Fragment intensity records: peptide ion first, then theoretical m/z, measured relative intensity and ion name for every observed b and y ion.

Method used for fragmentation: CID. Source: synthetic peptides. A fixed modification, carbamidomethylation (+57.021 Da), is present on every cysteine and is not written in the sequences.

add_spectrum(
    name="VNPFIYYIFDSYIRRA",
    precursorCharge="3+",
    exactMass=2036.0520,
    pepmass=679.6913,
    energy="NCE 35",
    peaks={214.119: (2, "b2"), 258.174: (1, "y4++"), 311.171: (1, "b3"), 383.222: (2, "y6++"), 402.257: (1, "y3"), 440.735: (1, "y7++"), 458.240: (1, "b4"), 514.270: (1, "y8++"), 515.341: (1, "y4"), 570.812: (1, "y9++"), 571.324: (2, "b5"), 652.343: (4, "y10++"), 733.875: (6, "y11++"), 734.387: (6, "b6"), 765.437: (1, "y6"), 790.417: (4, "y12++"), 863.951: (3, "y13++"), 880.464: (1, "y7"), 896.459: (1, "b14++"), 897.451: (1, "b7"), 912.478: (100, "y14++"), 969.499: (1, "y15++"), 1010.535: (1, "b8"), 1027.532: (1, "y8"), 1140.616: (1, "y9"), 1157.603: (1, "b9"), 1272.630: (1, "b10"), 1359.662: (1, "b11")}
)

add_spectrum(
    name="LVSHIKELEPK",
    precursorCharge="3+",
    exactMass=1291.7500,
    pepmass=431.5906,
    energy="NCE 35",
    peaks={147.113: (4, "y1"), 187.108: (1, "y3++"), 213.160: (10, "b2"), 219.129: (1, "b4++"), 244.166: (16, "y2"), 300.192: (2, "b3"), 308.171: (1, "y5++"), 372.219: (3, "y6++"), 373.208: (2, "y3"), 404.240: (4, "b7++"), 437.251: (2, "b4"), 460.782: (1, "b8++"), 486.292: (4, "y4"), 497.290: (5, "y8++"), 525.303: (21, "b9++"), 540.806: (100, "y9++"), 550.335: (2, "b5"), 573.830: (2, "b10++"), 590.340: (23, "y10++"), 615.335: (4, "y5"), 678.430: (2, "b6"), 743.430: (1, "y6"), 807.472: (1, "b7"), 856.514: (1, "y7"), 920.556: (1, "b8"), 1049.599: (1, "b9")}
)

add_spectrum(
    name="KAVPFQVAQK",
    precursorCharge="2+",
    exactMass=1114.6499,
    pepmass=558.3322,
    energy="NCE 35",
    peaks={200.139: (3, "b2"), 272.168: (1, "b5++"), 275.171: (1, "y2"), 287.171: (1, "y5++"), 299.208: (19, "b3"), 336.197: (1, "b6++"), 346.208: (4, "y3"), 360.706: (1, "y6++"), 385.732: (1, "b7++"), 396.261: (1, "b4"), 409.232: (5, "y7++"), 445.277: (3, "y4"), 458.766: (5, "y8++"), 485.279: (1, "b9++"), 494.285: (1, "y9++"), 543.329: (2, "b5"), 573.336: (1, "y5"), 671.388: (5, "b6"), 720.404: (2, "y6"), 770.456: (6, "b7"), 817.457: (100, "y7"), 841.493: (6, "b8"), 916.525: (15, "y8"), 969.552: (6, "b9"), 987.562: (24, "y9")}
)

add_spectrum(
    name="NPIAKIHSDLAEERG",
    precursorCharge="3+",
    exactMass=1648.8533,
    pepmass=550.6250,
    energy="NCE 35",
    peaks={181.095: (3, "y3++"), 212.103: (9, "b2"), 232.140: (8, "y2"), 281.135: (3, "y5++"), 319.205: (7, "b6++"), 325.187: (23, "b3"), 337.677: (5, "y6++"), 361.183: (41, "y3"), 387.735: (16, "b7++"), 395.190: (1, "y7++"), 396.224: (11, "b4"), 431.251: (12, "b8++"), 438.707: (5, "y8++"), 488.764: (35, "b9++"), 490.226: (40, "y4"), 507.236: (61, "y9++"), 524.319: (14, "b5"), 561.263: (55, "y5"), 563.778: (26, "y10++"), 580.825: (13, "b11++"), 627.826: (45, "y11++"), 637.403: (13, "b6"), 645.346: (26, "b12++"), 663.344: (100, "y12++"), 674.347: (35, "y6"), 709.867: (4, "b13++"), 719.886: (92, "y13++"), 768.412: (22, "y14++"), 774.462: (5, "b7"), 789.374: (17, "y7"), 861.494: (1, "b8"), 876.406: (35, "y8"), 976.521: (1, "b9"), 1013.465: (6, "y9"), 1089.605: (1, "b10"), 1126.549: (2, "y10"), 1160.642: (1, "b11")}
)

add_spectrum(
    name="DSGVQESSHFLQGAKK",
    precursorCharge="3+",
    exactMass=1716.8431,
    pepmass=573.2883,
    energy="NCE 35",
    peaks={203.066: (4, "b2"), 260.088: (4, "b3"), 266.166: (1, "y5++"), 275.208: (1, "y2"), 322.708: (1, "y6++"), 346.245: (1, "y3"), 359.156: (8, "b4"), 396.242: (1, "y7++"), 403.266: (2, "y4"), 464.194: (1, "b9++"), 464.772: (1, "y8++"), 487.215: (4, "b5"), 508.288: (3, "y9++"), 531.325: (2, "y5"), 551.804: (7, "y10++"), 594.270: (1, "b11++"), 616.257: (14, "b6"), 616.325: (14, "y11++"), 644.409: (1, "y6"), 658.299: (1, "b12++"), 680.354: (100, "y12++"), 703.289: (1, "b7"), 729.889: (13, "y13++"), 758.399: (88, "y14++"), 786.376: (1, "b15++"), 790.321: (1, "b8"), 791.477: (1, "y7"), 801.915: (1, "y15++"), 927.380: (1, "b9"), 928.536: (1, "y8"), 1015.568: (1, "y9"), 1074.449: (1, "b10"), 1102.600: (1, "y10"), 1187.533: (1, "b11"), 1231.643: (1, "y11"), 1315.591: (1, "b12"), 1372.613: (1, "b13"), 1443.650: (1, "b14")}
)

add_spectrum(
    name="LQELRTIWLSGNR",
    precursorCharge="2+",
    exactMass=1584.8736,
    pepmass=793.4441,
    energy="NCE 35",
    peaks={242.150: (3, "b2"), 289.162: (1, "y2"), 346.183: (3, "y3"), 366.693: (1, "y6++"), 371.193: (6, "b3"), 371.216: (6, "b6++"), 423.235: (1, "y7++"), 433.215: (11, "y4"), 473.759: (1, "y8++"), 484.277: (3, "b4"), 520.798: (1, "b8++"), 546.299: (13, "y5"), 551.809: (2, "y9++"), 577.340: (2, "b9++"), 608.352: (100, "y10++"), 640.378: (10, "b5"), 672.873: (5, "y11++"), 706.388: (3, "b12++"), 732.379: (31, "y6"), 736.902: (5, "y12++"), 741.425: (6, "b6"), 845.463: (17, "y7"), 854.509: (12, "b7"), 946.510: (39, "y8"), 1040.589: (17, "b8"), 1102.612: (1, "y9"), 1153.673: (21, "b9"), 1215.696: (1, "y10"), 1240.705: (8, "b10"), 1297.726: (4, "b11"), 1344.738: (1, "y11"), 1411.769: (13, "b12")}
)

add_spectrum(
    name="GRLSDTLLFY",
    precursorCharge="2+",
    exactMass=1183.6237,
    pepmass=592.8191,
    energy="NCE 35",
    peaks={182.081: (6, "y1"), 214.130: (1, "b2"), 265.140: (1, "b5++"), 315.664: (1, "b6++"), 327.214: (1, "b3"), 329.150: (48, "y2"), 372.206: (1, "b7++"), 414.246: (1, "b4"), 428.748: (13, "b8++"), 442.234: (5, "y3"), 502.282: (100, "b9++"), 529.273: (4, "b5"), 555.318: (1, "y4"), 564.308: (1, "y9++"), 630.321: (2, "b6"), 656.365: (2, "y5"), 743.405: (16, "b7"), 771.392: (1, "y6"), 856.489: (88, "b8"), 971.508: (1, "y8"), 1003.557: (30, "b9"), 1127.609: (1, "y9")}
)

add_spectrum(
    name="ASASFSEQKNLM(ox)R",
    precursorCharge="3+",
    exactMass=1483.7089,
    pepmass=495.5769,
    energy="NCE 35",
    peaks={159.076: (6, "b2"), 175.119: (1, "y1"), 218.123: (1, "y3++"), 230.114: (1, "b3"), 275.144: (1, "y4++"), 317.146: (2, "b4"), 322.154: (2, "y2"), 339.192: (1, "y5++"), 403.221: (4, "y6++"), 435.238: (1, "y3"), 464.214: (3, "b5"), 467.742: (1, "y7++"), 468.725: (2, "b9++"), 511.258: (9, "y8++"), 525.746: (1, "b10++"), 549.281: (1, "y4"), 551.246: (1, "b6"), 582.288: (1, "b11++"), 584.793: (17, "y9++"), 628.309: (41, "y10++"), 655.806: (3, "b12++"), 663.827: (100, "y11++"), 677.376: (1, "y5"), 680.289: (1, "b7"), 707.343: (17, "y12++"), 805.435: (1, "y6"), 808.347: (1, "b8"), 934.477: (1, "y7"), 936.442: (1, "b9"), 1050.485: (1, "b10")}
)

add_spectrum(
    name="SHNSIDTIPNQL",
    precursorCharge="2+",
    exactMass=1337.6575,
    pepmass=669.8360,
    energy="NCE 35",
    peaks={225.098: (1, "b2"), 260.160: (2, "y2"), 339.141: (1, "b3"), 374.203: (1, "y3"), 426.173: (1, "b4"), 434.712: (1, "b8++"), 471.256: (83, "y4"), 483.238: (1, "b9++"), 539.257: (5, "b5"), 540.259: (1, "b10++"), 584.340: (4, "y5"), 604.289: (18, "b11++"), 626.320: (1, "y11++"), 654.284: (2, "b6"), 685.388: (1, "y6"), 755.332: (4, "b7"), 800.415: (4, "y7"), 868.416: (100, "b8"), 913.499: (1, "y8"), 965.469: (1, "b9"), 1000.531: (1, "y9"), 1079.512: (2, "b10"), 1114.574: (1, "y10"), 1207.570: (1, "b11")}
)

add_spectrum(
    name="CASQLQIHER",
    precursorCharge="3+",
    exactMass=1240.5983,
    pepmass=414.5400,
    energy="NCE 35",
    peaks={152.584: (1, "y2++"), 175.119: (10, "y1"), 221.114: (13, "y3++"), 232.075: (40, "b2"), 304.162: (19, "y2"), 319.107: (10, "b3"), 341.685: (13, "y5++"), 398.227: (100, "y6++"), 441.220: (67, "y3"), 447.166: (18, "b4"), 462.257: (16, "y7++"), 469.729: (3, "b8++"), 534.251: (8, "b9++"), 541.291: (48, "y9++"), 554.305: (64, "y4"), 560.250: (9, "b5"), 682.363: (22, "y5"), 688.308: (8, "b6"), 795.447: (12, "y6"), 801.392: (1, "b7"), 923.506: (1, "y7"), 938.451: (1, "b8")}
)

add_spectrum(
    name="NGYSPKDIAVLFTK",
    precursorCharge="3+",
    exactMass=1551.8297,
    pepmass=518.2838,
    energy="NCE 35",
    peaks={147.113: (1, "y1"), 172.072: (5, "b2"), 198.118: (1, "y3++"), 248.160: (2, "y2"), 254.660: (4, "y4++"), 304.194: (12, "y5++"), 324.161: (1, "b6++"), 335.135: (22, "b3"), 339.713: (9, "y6++"), 381.674: (1, "b7++"), 395.229: (34, "y3"), 396.255: (13, "y7++"), 422.167: (8, "b4"), 438.217: (11, "b8++"), 453.768: (5, "y8++"), 473.735: (18, "b9++"), 508.313: (63, "y4"), 523.269: (2, "b10++"), 566.342: (27, "y10++"), 579.811: (10, "b11++"), 607.381: (68, "y5"), 609.858: (100, "y11++"), 647.315: (3, "b6"), 653.346: (2, "b12++"), 678.419: (42, "y6"), 691.390: (63, "y12++"), 703.869: (5, "b13++"), 719.901: (46, "y13++"), 762.342: (11, "b7"), 791.503: (2, "y7"), 875.426: (9, "b8"), 906.529: (2, "y8"), 946.463: (12, "b9"), 1045.531: (4, "b10")}
)

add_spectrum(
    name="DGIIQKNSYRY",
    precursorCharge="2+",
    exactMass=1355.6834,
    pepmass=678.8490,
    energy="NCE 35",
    peaks={286.140: (20, "b3"), 328.192: (1, "b6++"), 338.182: (8, "y2"), 385.214: (1, "b7++"), 399.224: (9, "b4"), 415.711: (5, "y6++"), 479.741: (6, "y7++"), 501.246: (11, "y3"), 510.261: (6, "b9++"), 527.282: (10, "b5"), 536.283: (27, "y8++"), 588.278: (62, "y4"), 588.312: (62, "b10++"), 592.825: (9, "y9++"), 621.336: (100, "y10++"), 655.377: (9, "b6"), 702.321: (82, "y5"), 769.420: (6, "b7"), 830.416: (85, "y6"), 856.452: (4, "b8"), 958.474: (82, "y7"), 1019.516: (3, "b9"), 1071.558: (17, "y8"), 1175.617: (2, "b10"), 1184.642: (1, "y9"), 1241.664: (1, "y10")}
)

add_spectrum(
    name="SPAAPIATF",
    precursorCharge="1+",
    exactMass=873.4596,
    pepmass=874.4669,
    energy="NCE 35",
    peaks={267.134: (1, "y2"), 327.166: (7, "b4"), 338.171: (3, "y3"), 424.219: (4, "b5"), 451.255: (1, "y4"), 537.303: (18, "b6"), 548.308: (100, "y5"), 608.340: (39, "b7"), 619.345: (18, "y6"), 690.382: (3, "y7"), 709.388: (43, "b8"), 787.435: (2, "y8")}
)

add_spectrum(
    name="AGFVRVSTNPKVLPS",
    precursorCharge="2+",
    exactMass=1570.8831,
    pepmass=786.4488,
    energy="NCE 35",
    peaks={276.134: (1, "b3"), 316.187: (5, "y3"), 359.206: (1, "b7++"), 375.203: (1, "b4"), 415.255: (1, "y4"), 428.250: (1, "y8++"), 515.277: (4, "b10++"), 521.301: (1, "y10++"), 531.304: (5, "b5"), 543.350: (1, "y5"), 579.325: (14, "b11++"), 599.351: (2, "y11++"), 628.859: (100, "b12++"), 630.372: (11, "b6"), 640.403: (13, "y6"), 648.885: (1, "y12++"), 685.401: (96, "b13++"), 717.404: (8, "b7"), 722.420: (2, "y13++"), 733.928: (16, "b14++"), 754.446: (5, "y7"), 818.452: (10, "b8"), 855.493: (1, "y8"), 932.495: (91, "b9"), 942.525: (1, "y9"), 1029.548: (1, "b10"), 1041.594: (1, "y10"), 1157.643: (9, "b11"), 1197.695: (1, "y11"), 1256.711: (15, "b12"), 1296.763: (1, "y12"), 1369.795: (9, "b13")}
)